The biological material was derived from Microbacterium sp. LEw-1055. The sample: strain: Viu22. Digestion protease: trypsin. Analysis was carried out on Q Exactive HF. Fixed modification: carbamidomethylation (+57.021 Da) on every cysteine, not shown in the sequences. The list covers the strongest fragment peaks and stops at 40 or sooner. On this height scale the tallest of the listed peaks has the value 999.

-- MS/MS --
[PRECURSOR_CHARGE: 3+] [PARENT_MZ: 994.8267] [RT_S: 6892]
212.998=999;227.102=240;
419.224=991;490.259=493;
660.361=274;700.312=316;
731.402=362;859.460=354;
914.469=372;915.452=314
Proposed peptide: LDDNLEPLGPGTYLDPEAAAAGAAAVASQGK (confidence 0.60)
Assigned peaks: 227.10 = internal-EP; 419.22 = y4; 490.26 = y5; 660.36 = y7; 700.31 = b6; 731.40 = y8; 859.46 = y10